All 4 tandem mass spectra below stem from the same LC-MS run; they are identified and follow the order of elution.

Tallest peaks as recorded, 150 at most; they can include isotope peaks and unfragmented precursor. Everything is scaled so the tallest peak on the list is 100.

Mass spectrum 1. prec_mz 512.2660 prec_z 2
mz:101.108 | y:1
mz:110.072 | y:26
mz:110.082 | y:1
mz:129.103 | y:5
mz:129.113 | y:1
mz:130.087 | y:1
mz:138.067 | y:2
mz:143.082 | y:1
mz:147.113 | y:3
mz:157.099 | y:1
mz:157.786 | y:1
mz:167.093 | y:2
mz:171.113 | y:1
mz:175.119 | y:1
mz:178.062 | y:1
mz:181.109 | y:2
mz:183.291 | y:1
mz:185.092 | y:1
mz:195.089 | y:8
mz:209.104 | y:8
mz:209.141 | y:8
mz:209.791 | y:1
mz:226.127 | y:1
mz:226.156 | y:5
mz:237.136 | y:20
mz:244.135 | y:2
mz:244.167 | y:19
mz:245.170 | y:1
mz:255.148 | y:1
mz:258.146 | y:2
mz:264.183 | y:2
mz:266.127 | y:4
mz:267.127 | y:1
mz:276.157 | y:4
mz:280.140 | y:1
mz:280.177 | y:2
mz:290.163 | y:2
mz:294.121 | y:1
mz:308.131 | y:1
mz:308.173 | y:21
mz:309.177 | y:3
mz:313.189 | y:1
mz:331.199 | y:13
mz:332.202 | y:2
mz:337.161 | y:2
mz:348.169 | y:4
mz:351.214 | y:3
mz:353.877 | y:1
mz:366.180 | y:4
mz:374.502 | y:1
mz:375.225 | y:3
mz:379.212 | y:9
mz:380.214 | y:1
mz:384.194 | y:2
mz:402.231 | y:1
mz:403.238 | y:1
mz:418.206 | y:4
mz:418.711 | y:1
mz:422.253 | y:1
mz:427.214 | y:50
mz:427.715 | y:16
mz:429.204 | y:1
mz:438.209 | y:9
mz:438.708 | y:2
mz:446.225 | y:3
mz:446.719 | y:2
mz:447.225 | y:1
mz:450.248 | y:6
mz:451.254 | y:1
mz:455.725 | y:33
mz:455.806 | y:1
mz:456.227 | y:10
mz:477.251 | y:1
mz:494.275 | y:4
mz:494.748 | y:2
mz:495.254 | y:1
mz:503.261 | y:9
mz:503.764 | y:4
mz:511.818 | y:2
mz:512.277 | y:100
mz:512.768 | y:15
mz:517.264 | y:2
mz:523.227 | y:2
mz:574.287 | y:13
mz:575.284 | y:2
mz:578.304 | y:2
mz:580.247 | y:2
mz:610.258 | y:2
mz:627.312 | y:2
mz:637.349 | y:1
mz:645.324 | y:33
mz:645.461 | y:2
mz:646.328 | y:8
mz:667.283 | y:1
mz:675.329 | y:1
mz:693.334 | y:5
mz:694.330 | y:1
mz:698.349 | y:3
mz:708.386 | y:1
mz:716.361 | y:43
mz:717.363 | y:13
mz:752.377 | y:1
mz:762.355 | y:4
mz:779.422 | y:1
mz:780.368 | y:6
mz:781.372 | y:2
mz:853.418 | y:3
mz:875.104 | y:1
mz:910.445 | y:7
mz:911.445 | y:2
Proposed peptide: IGHAAGADSPK
Chance of being right: 99%
Modifications: none; Calculated mass: 1022.5145 Da; Explained intensity: 67%; Backbone bonds with an ion: 10 of 10; Precursor neutral mass: 1022.517 Da
Matched peaks: 101.108 is immonium K | 110.072 is immonium H | 129.103 is y1-H2O | 130.087 is y1-NH3 | 143.082 is AA internal | 147.113 is y1 | 157.099 is SP-CO internal | 167.093 is GH-CO internal | 171.113 is b2 | 181.109 is HA-CO internal | 185.092 is SP internal | 195.089 is GH internal | 209.104 is HA internal | 226.156 is y2-H2O | 244.167 is y2 | 245.170 is y2 13C | 266.127 is GHA internal | 267.127 is GHA internal 13C | 280.140 is HAA internal | 280.177 is a3 | 290.163 is b3-H2O | 308.173 is b3 | 309.177 is b3 13C | 313.189 is y3-H2O | 331.199 is y3 | 332.202 is y3 13C | 337.161 is GHAA internal | 351.214 is a4 | 379.212 is b4 | 380.214 is b4 13C | 418.206 is y9-H2O(2+) | 418.711 is y9-H2O(2+) 13C | 422.253 is a5 | 427.214 is y9(2+) | 427.715 is y9(2+) 13C | 429.204 is y4-NH3 | 446.225 is y4 | 446.719 is y10-H2O(2+) | 447.225 is y10-H2O(2+) 13C | 450.248 is b5 | 451.254 is b5 13C | 455.725 is y10(2+) | 456.227 is y10(2+) 13C | 503.261 is parent-H2O(2+) | 503.764 is parent-H2O(2+) 13C | 517.264 is y5 | 574.287 is y6 | 578.304 is b7 | 627.312 is y7-H2O | 645.324 is y7 | 646.328 is y7 13C | 675.329 is b8-H2O | 693.334 is b8 | 698.349 is y8-H2O | 716.361 is y8 | 717.363 is y8 13C | 752.377 is a9 | 762.355 is b9-H2O | 780.368 is b9 | 781.372 is b9 13C | 853.418 is y9 | 910.445 is y10 | 911.445 is y10 13C

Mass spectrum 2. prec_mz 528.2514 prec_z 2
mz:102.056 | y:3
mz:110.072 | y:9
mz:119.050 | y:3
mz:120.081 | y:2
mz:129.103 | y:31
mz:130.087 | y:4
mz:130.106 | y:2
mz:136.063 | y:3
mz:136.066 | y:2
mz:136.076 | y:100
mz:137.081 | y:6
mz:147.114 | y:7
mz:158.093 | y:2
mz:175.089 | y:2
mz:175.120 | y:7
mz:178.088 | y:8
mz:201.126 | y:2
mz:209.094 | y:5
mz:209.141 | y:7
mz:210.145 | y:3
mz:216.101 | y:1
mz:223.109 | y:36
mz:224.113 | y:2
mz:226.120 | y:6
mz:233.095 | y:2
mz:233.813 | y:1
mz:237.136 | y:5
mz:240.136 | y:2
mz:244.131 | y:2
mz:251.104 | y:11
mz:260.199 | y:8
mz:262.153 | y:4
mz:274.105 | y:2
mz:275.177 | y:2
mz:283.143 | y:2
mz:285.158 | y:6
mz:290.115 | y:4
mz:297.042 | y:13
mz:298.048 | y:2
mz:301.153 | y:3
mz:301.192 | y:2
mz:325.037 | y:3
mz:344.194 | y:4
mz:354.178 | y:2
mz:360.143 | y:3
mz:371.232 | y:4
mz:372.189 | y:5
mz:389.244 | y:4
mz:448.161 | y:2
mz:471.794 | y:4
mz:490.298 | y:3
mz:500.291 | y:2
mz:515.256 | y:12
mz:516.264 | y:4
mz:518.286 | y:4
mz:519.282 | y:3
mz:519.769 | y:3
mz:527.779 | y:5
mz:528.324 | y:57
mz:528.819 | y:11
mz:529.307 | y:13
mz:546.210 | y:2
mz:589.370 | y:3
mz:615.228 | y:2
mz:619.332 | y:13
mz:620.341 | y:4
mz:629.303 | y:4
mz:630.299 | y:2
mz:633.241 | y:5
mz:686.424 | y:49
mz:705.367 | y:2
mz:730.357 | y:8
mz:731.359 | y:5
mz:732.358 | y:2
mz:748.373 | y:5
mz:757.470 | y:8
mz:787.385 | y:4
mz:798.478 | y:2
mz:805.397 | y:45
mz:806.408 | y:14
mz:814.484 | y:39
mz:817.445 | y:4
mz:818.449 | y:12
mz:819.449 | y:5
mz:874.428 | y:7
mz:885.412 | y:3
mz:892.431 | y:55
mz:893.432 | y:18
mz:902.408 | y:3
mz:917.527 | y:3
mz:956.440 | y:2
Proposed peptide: YSGETEELK
Chance of being right: 99%
Modifications: none; Calculated mass: 1054.4819 Da; Explained intensity: 52%; Backbone bonds with an ion: 8 of 8; Precursor neutral mass: 1054.488 Da
Matched peaks: 102.056 is immonium E | 129.103 is y1-H2O | 130.087 is y1-NH3 | 130.106 is y1-H2O 13C | 136.076 is immonium Y | 137.081 is immonium Y 13C | 147.114 is y1 | 223.109 is a2 | 224.113 is a2 13C | 233.095 is b2-H2O | 251.104 is b2 | 260.199 is y2 | 274.105 is SGE internal | 290.115 is b3-H2O | 360.143 is ETE internal | 371.232 is y3-H2O | 389.244 is y3 | 518.286 is y4 | 619.332 is y5 | 620.341 is y5 13C | 730.357 is y6-H2O | 731.359 is y6-H2O 13C | 732.358 is y6-H2O 13C2 | 748.373 is y6 | 787.385 is y7-H2O | 805.397 is y7 | 806.408 is y7 13C | 874.428 is y8-H2O | 892.431 is y8 | 893.432 is y8 13C

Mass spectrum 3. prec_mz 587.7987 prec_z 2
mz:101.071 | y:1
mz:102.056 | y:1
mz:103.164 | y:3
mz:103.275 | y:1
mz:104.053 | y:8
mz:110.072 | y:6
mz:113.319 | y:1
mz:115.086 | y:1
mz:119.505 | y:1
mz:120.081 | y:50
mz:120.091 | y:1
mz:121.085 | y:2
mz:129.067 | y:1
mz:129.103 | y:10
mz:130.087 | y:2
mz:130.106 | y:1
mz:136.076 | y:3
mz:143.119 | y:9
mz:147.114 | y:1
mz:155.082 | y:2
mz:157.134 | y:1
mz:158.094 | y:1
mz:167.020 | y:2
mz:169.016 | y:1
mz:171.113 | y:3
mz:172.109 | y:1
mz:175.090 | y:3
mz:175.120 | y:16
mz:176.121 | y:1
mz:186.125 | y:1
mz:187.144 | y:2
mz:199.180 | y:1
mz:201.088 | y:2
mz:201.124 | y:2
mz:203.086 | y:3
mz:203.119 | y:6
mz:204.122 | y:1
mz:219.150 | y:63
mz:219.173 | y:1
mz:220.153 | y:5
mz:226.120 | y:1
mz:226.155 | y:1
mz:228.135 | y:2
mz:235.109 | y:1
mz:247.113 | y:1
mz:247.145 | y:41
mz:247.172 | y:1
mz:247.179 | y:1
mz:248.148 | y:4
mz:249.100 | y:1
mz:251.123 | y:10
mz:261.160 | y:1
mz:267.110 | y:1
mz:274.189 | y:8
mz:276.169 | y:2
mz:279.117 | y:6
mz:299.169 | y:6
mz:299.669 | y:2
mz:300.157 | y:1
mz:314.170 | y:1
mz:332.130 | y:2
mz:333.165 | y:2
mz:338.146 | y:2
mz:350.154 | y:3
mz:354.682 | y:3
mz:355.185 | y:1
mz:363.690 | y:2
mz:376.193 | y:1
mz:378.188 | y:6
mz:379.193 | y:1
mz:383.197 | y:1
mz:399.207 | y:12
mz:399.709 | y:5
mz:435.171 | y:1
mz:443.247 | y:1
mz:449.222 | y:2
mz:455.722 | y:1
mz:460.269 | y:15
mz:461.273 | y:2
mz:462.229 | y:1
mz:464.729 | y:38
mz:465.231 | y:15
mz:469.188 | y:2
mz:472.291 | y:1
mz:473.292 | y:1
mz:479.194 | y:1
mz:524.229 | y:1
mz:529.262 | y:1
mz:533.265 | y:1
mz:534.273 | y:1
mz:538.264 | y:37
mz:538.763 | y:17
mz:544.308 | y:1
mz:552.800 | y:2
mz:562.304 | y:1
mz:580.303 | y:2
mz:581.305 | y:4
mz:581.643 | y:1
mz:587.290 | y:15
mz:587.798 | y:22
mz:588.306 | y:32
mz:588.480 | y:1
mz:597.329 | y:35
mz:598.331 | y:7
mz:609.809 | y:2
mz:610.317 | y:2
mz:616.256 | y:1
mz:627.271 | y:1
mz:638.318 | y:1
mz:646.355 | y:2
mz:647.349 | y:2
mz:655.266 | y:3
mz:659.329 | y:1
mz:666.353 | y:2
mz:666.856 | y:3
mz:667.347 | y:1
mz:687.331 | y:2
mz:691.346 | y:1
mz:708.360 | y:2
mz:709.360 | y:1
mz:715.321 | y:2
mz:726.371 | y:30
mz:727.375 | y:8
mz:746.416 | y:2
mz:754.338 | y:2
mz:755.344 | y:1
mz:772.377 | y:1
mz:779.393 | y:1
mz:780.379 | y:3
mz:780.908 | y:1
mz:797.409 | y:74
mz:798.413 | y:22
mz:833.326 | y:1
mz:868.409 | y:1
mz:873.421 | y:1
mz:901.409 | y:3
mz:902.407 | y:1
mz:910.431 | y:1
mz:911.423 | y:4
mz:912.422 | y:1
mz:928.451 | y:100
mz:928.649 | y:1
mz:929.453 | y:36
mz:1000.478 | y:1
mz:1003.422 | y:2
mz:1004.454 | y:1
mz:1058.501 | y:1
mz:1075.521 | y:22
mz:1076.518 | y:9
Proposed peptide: VFMAEHWVR
Chance of being right: 99%
Modifications: none; Calculated mass: 1173.5753 Da; Explained intensity: 82%; Backbone bonds with an ion: 8 of 8; Precursor neutral mass: 1173.583 Da
Matched peaks: 102.056 is immonium E | 104.053 is immonium M | 110.072 is immonium H | 120.081 is immonium F | 121.085 is immonium F 13C | 158.094 is y1-NH3 | 175.090 is MA-CO internal | 175.120 is y1 | 176.121 is y1 13C | 201.088 is AE internal | 203.086 is MA internal | 219.150 is a2 | 220.153 is a2 13C | 247.145 is b2 | 248.148 is b2 13C | 249.100 is EH-H2O internal | 251.123 is FM-CO internal | 267.110 is EH internal | 274.189 is y2 | 279.117 is FM internal | 299.169 is y4(2+) | 299.669 is y4(2+) 13C | 332.130 is MAE internal | 338.146 is AEH internal | 350.154 is FMA internal | 354.682 is y5-H2O(2+) | 355.185 is y5-H2O(2+) 13C | 363.690 is y5(2+) | 378.188 is b3 | 379.193 is b3 13C | 399.207 is y6(2+) | 399.709 is y6(2+) 13C | 443.247 is y3-NH3 | 449.222 is b4 | 455.722 is y7-H2O(2+) | 460.269 is y3 | 461.273 is y3 13C | 464.729 is y7(2+) | 465.231 is y7(2+) 13C | 469.188 is MAEH internal | 524.229 is AEHW internal | 529.262 is y8-H2O(2+) | 538.264 is y8(2+) | 538.763 is y8(2+) 13C | 580.303 is y4-NH3 | 587.798 is parent(2+) | 597.329 is y4 | 598.331 is y4 13C | 687.331 is a6 | 708.360 is y5-H2O | 709.360 is y5-H2O 13C | 715.321 is b6 | 726.371 is y5 | 727.375 is y5 13C | 779.393 is y6-H2O | 780.379 is y6-NH3 | 797.409 is y6 | 798.413 is y6 13C | 901.409 is b7 | 902.407 is b7 13C | 911.423 is y7-NH3 | 912.422 is y7-NH3 13C | 928.451 is y7 | 929.453 is y7 13C | 1000.478 is b8 | 1058.501 is y8-NH3 | 1075.521 is y8 | 1076.518 is y8 13C

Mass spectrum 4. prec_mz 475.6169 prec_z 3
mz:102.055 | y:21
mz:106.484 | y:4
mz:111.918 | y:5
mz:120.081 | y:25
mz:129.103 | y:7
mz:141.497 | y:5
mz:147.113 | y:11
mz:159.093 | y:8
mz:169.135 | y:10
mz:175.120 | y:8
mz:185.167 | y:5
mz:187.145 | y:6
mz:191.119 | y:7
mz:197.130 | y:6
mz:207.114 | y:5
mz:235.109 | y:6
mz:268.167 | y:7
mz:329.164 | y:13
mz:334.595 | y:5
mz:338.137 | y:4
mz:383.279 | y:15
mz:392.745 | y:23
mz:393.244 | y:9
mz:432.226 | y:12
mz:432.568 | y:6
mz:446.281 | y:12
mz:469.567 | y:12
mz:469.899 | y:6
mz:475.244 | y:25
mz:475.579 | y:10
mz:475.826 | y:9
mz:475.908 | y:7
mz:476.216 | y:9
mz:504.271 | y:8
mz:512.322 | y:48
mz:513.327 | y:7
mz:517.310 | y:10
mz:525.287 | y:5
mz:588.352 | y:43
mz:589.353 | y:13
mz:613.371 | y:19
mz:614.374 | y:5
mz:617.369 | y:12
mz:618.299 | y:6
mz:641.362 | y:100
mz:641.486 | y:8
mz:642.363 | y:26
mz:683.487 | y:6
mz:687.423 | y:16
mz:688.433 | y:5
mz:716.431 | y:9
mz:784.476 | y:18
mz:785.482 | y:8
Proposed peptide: RLIEEPVAAWIK
Chance of being right: 99%
Modifications: none; Calculated mass: 1423.8187 Da; Explained intensity: 66%; Backbone bonds with an ion: 8 of 11; Precursor neutral mass: 1423.829 Da
Matched peaks: 102.055 is immonium E | 129.103 is y1-H2O | 147.113 is y1 | 159.093 is immonium W | 169.135 is PV-CO internal | 197.130 is PV internal | 268.167 is PVA internal | 329.164 is AAW internal | 383.279 is b3 | 392.745 is y7(2+) | 393.244 is y7(2+) 13C | 446.281 is y3 | 512.322 is b4 | 513.327 is b4 13C | 517.310 is y4 | 525.287 is PVAAW internal | 588.352 is y5 | 589.353 is y5 13C | 613.371 is a5 | 614.374 is a5 13C | 641.362 is b5 | 642.363 is b5 13C | 687.423 is y6 | 784.476 is y7 | 785.482 is y7 13C

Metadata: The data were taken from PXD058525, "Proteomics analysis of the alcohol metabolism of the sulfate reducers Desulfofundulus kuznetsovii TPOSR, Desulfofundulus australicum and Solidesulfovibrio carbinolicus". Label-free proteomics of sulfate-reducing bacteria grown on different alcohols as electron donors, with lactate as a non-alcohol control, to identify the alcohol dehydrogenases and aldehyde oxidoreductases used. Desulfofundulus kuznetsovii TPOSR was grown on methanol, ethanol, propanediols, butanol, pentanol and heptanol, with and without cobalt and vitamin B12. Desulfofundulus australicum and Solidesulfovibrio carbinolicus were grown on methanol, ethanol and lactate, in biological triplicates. The sample: material: cells; genotype: wild type; treatment: electron donor: methanol; dose: 20 mM; medium: sulfate basal medium with cobalt and vitamin B12; time: mid-exponential phase. Cleavage enzyme: trypsin. Spectra were recorded on Orbitrap Exploris 480 using HCD fragmentation.